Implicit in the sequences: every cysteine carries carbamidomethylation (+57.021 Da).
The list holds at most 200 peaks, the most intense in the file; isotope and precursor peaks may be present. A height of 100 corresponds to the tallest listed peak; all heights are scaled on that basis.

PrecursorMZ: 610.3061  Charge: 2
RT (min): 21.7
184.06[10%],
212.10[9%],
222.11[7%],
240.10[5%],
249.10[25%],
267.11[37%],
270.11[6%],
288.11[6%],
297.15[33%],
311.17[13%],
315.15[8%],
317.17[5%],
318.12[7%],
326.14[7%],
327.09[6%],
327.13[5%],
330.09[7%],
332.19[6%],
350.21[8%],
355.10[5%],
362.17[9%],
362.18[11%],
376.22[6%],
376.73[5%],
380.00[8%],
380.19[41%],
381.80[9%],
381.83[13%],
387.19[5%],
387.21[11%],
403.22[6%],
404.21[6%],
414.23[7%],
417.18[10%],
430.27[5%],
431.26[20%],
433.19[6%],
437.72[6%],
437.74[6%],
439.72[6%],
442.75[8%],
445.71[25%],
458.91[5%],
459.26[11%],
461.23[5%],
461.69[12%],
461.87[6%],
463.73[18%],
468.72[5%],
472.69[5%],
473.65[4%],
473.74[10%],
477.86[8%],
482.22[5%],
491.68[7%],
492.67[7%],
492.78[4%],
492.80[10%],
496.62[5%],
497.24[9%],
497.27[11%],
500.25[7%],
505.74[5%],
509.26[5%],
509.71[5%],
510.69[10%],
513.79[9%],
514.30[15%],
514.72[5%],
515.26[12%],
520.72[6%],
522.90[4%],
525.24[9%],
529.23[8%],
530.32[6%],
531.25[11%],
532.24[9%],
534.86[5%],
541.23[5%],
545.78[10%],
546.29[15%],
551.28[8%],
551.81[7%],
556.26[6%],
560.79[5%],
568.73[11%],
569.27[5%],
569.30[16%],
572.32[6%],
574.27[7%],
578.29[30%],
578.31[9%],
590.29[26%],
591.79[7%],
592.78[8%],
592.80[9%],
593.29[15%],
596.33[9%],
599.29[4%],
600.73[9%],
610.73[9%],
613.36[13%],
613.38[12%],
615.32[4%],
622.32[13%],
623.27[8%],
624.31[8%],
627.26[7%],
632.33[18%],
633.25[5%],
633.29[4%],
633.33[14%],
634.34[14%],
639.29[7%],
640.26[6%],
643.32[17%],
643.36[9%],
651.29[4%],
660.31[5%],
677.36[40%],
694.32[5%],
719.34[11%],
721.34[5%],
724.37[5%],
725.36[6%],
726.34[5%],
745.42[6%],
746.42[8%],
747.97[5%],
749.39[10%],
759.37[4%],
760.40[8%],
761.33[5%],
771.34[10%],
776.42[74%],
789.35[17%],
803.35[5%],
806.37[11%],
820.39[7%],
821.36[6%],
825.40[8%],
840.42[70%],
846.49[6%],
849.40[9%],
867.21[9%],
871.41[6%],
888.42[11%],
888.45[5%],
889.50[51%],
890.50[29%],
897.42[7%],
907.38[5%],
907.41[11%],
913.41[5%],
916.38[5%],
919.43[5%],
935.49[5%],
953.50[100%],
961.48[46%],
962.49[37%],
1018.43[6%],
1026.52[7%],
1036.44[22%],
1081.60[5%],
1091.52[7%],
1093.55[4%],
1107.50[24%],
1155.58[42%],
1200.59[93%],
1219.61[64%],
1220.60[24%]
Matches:
* EHLYVM(ox)VNAK | almost certain
Elemental formula: C54H86N14O16S | Error: -7.4 ppm | Intensity explained: 34% | Backbone bonds with an ion: 7 of 9 | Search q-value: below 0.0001 | Source protein: Methylosome subunit pICln (CLNS1A, Q1LZ90) | Organism: Bos taurus
Assigned peaks: 249.10 (b2-H2O), 267.11 (b2), 332.19 (y3), 362.18 (b3-H2O), 376.22 (int LYV), 380.19 (b3), 414.23 (y4-NH3), 431.26 (y4), 513.79 (y9-CH4SO++), 525.24 (b4-H2O), 545.78 (y9++), 578.29 (y5), 578.31 (p-CH4SO++), 613.36 (y6-CH4SO), 624.31 (b5-H2O), 677.36 (y6), 725.36 (b6-CH4SO), 771.34 (b6-H2O), 776.42 (y7-CH4SO), 789.35 (b6), 840.42 (y7), 888.42 (b7), 889.50 (y8-CH4SO), 890.50 (y8-CH4SO isotope), 953.50 (y8), 1219.61 (p)

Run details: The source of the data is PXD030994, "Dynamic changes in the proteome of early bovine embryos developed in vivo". The sample was taken from Bos taurus. Proteolysis: trypsin. MS used: timsTOF Pro.